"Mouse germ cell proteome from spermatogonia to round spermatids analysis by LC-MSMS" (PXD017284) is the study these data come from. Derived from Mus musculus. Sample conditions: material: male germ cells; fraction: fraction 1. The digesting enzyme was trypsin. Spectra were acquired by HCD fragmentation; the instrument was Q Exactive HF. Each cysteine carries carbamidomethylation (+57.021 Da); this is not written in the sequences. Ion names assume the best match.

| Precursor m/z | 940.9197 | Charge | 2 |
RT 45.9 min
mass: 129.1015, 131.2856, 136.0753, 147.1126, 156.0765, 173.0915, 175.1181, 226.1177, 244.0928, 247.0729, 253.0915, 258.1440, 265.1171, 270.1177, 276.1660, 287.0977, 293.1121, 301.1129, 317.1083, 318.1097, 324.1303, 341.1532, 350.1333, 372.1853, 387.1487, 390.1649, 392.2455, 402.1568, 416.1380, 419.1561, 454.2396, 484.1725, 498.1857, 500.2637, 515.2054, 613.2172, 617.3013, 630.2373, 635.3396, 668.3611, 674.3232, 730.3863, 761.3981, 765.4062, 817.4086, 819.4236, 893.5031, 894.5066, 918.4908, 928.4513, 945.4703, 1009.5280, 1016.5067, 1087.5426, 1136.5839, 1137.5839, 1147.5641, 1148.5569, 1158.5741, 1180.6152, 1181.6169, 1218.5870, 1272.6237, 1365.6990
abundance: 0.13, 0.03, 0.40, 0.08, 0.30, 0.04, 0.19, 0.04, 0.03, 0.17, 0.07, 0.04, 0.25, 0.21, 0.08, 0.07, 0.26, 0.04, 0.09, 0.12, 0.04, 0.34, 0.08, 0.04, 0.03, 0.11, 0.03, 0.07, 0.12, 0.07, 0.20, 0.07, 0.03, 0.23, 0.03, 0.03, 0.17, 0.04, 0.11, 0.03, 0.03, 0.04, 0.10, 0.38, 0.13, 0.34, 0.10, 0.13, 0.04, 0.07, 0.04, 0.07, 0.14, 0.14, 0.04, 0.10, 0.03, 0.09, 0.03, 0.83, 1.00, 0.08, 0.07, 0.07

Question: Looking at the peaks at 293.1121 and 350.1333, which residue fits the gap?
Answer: It works out to 57.0212, which fits glycine (G) (residue mass 57.0215).

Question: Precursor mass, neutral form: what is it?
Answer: 1879.825 Da = 2 × (m/z − 1.00728).

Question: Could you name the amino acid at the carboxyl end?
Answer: H = histidine.

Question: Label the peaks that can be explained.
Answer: 136.08 is immonium Y, 156.08 is y(1), 253.09 is y(2)-NH3, 265.12 is a(2), 270.12 is y(2), 287.10 is int(GDGG), 293.11 is b(2), 301.11 is int(DGGA), 317.11 is int(GSGD), 324.13 is y(3)-NH3, 341.15 is y(3), 350.13 is b(3), 419.16 is b(4)-H2O, 454.24 is y(4), 617.30 is y(5), 730.39 is y(6), 817.41 is y(7), 928.45 is y(8)-NH3, 945.47 is y(8), 1016.51 is y(9), 1087.54 is y(10), 1158.57 is y(11), 1272.62 is y(13)

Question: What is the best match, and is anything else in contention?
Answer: YEGSGDGGAAAQSLYIANH
Estimated confidence: very high, 99%

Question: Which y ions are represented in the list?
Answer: y1, y2, y3, y4, y5, y6, y7, y8, y9, y10, y11 and y13.

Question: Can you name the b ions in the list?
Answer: b2 and b3.

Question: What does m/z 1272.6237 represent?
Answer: The ion y(13) gives the peak at m/z 1272.6237; it corresponds to the last 13 residues (GGAAAQSLYIANH), charge 1+.